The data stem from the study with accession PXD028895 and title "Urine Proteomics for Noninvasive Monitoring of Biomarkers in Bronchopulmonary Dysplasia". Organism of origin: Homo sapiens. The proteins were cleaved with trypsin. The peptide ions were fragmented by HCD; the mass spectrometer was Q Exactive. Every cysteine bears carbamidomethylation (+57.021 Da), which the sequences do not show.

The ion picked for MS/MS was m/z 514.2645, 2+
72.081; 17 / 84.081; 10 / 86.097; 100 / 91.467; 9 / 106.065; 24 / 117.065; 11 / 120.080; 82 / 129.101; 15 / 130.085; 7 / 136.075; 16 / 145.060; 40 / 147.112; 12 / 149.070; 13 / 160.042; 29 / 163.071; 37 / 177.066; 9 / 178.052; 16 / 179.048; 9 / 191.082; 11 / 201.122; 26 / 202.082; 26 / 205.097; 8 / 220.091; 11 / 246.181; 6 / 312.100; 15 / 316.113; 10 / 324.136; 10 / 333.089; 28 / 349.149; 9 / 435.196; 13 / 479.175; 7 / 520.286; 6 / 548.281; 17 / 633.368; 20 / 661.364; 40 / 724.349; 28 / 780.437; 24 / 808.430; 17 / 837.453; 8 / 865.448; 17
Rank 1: YRDLLFGSG (0.99)
PTMs: none
Chemical formula: C47H70N12O14
Monoisotopic mass: 1026.5134 Da
Precursor mass error: +1.0 ppm
Intensity explained: 60%
From protein: Beta-hexosaminidase subunit alpha (HEXA, P06865)
Position in protein: 68-76
Stretches of unproven order: Y1-D3, S8-G9
Assignments:
| m/z | ion |
|---|---|
| 86.097 | immonium L/I |
| 120.080 | immonium F |
| 145.060 | y2-H2O |
| 661.364 | b5 |
| 163.071 | y2 |
| 202.082 | y3-H2O |
| 780.437 | a6 |
| 633.368 | a5 |
| 808.430 | b6 |
| 865.448 | b7 |
| 548.281 | b4 |
| 136.075 | immonium Y |
| 435.196 | b3 |
| 220.091 | y3 |
| 349.149 | y4-H2O |
| 205.097 | internal FG |
| 837.453 | a7 |
| 520.286 | a4 |